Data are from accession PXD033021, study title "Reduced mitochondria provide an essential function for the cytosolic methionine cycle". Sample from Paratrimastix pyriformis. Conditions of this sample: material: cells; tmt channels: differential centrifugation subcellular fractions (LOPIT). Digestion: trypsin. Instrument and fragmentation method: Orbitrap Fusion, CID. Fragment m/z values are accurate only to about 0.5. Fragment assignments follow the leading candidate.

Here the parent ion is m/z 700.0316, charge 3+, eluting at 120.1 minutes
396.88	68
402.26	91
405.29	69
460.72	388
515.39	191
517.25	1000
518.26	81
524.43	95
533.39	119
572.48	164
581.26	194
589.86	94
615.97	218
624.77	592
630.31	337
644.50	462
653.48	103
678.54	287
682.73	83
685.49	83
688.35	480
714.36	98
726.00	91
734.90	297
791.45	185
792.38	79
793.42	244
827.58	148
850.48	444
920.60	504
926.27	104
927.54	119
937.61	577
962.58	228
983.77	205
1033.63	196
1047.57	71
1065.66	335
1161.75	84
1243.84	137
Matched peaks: 517.25 is y4, 624.77 is b9++, 937.61 is y8, 920.60 is b6, 644.50 is b10-H2O++, 850.48 is y7, 630.31 is y5, 1065.66 is y9, 734.90 is b11++, 678.54 is b4, 793.42 is y6, 962.58 is b15++, 615.97 is b9-H2O++, 1033.63 is b7, 515.39 is b3, 791.45 is b12++, 572.48 is b8-H2O++, 533.39 is y9++, 653.48 is b10++, 524.43 is y9-H2O++, 589.86 is y10++, 726.00 is b11-H2O++, 402.26 is y3 or b2, 1161.75 is b8, 518.26 is y4 isotope, 1047.57 is y9-H2O, 396.88 is b5++
Interpretation: (tmt)-DGLYNQLQSGYLDNLR
Reliability: very high
Calculated mass: 2097.0694 Da; Matched intensity: 77%; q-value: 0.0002; From protein: Alpha amylase (PAPYR_4149, A0ABQ8UMR9); Location: 303-318; Protein's organism: Paratrimastix pyriformis; Neutral mass: 2097.073 Da; Order taken from the database: D1-L3, D13-L15